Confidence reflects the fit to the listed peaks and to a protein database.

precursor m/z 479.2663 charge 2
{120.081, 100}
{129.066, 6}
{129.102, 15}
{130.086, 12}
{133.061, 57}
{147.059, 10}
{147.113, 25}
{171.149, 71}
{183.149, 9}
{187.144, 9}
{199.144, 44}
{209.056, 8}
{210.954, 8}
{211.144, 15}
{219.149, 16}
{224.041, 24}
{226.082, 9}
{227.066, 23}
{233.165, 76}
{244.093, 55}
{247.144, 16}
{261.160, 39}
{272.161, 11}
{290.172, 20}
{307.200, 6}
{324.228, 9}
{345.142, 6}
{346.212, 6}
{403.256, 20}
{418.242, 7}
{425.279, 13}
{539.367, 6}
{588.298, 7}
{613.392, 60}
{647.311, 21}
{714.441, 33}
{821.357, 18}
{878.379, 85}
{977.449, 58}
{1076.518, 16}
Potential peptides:
* DQTPLLE[Methyl]K (90%)
Elemental formula: C42H72N10O15
Theoretical neutral mass: 956.5179 Da
Mass error: +0.2 ppm
Matched intensity: 30%
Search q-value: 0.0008
Protein: Probable inactive metalloprotease YmfF (ymfF, O31764)
Location: 104-111
Annotated peaks:
{120.081, 100} (n/a)
{129.066, 6} (n/a)
{129.102, 15} (y1-H2O)
{130.086, 12} (y1-NH3)
{133.061, 57} (n/a)
{147.059, 10} (n/a)
{147.113, 25} (y1)
{171.149, 71} (n/a)
{183.149, 9} (n/a)
{187.144, 9} (n/a)
{199.144, 44} (n/a)
{209.056, 8} (n/a)
{210.954, 8} (n/a)
{211.144, 15} (n/a)
{219.149, 16} (n/a)
{224.041, 24} (n/a)
{226.082, 9} (b2-H2O)
{227.066, 23} (b2-NH3)
{233.165, 76} (n/a)
{244.093, 55} (b2)
{247.144, 16} (n/a)
{261.160, 39} (n/a)
{272.161, 11} (y2-H2O)
{290.172, 20} (y2)
{307.200, 6} (y5++)
{324.228, 9} (internal-PLL)
{345.142, 6} (b3)
{346.212, 6} (n/a)
{403.256, 20} (y3)
{418.242, 7} (n/a)
{425.279, 13} (internal-TPLL)
{539.367, 6} (n/a)
{588.298, 7} (n/a)
{613.392, 60} (y5)
{647.311, 21} (n/a)
{714.441, 33} (y6)
{821.357, 18} (n/a)
{878.379, 85} (n/a)
{977.449, 58} (n/a)
{1076.518, 16} (n/a)

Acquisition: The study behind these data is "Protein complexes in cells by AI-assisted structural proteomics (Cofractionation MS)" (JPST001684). Sample from Bacillus subtilis subsp. subtilis str. 168. Conditions of this sample: strain: 168. Cleaved with trypsin. Measurements were performed with Q Exactive as the instrument.